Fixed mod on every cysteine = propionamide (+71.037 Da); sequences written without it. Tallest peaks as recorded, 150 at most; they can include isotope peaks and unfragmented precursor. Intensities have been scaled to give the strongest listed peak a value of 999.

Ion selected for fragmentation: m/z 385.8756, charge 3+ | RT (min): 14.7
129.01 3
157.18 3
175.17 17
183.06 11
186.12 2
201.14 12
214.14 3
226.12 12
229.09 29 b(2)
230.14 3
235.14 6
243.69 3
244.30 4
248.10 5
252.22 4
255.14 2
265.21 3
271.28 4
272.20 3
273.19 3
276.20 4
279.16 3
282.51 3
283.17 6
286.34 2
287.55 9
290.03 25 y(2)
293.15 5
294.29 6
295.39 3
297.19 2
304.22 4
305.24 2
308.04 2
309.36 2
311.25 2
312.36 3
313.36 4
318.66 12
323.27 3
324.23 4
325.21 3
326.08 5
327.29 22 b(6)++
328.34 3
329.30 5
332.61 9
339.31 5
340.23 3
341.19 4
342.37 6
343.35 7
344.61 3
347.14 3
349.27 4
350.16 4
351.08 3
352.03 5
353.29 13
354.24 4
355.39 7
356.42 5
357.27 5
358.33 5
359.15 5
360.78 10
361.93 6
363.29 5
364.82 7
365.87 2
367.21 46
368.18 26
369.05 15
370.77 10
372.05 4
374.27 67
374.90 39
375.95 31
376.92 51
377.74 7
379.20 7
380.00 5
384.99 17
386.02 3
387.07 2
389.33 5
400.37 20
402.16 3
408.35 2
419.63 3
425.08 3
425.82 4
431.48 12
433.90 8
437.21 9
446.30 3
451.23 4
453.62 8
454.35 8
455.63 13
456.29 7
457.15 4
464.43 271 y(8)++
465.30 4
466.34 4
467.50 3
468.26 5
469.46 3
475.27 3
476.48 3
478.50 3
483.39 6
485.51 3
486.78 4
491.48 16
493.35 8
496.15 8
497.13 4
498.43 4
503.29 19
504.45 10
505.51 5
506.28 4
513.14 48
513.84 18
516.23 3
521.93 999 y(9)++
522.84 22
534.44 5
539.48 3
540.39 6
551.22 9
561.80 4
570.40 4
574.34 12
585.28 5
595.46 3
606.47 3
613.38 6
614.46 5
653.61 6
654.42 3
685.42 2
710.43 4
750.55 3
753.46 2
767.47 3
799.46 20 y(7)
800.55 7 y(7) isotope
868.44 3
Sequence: IDKPQANVDR
Confidence: high
PTMs: none
Molecular formula: C48H82N16O17
Precursor error: +0.5 ppm
Matched intensity: 56%
Bonds covered: 5 of 9
Measured neutral mass: 1154.605 Da

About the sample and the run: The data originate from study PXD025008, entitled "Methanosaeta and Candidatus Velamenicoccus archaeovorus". The sample: run type: fraction series; organism: Methanosaeta and Candidatus Velamenicoccus archaeovorus (enrichment culture); material: cells; medium: methanogenic medium with limonene as carbon source; fraction: gel slice 02. Proteins were subjected to digestion with trypsin. Acquisition details: instrument LTQ Orbitrap Velos, fragmentation CID. Expect fragment mass errors of up to 0.5 m/z.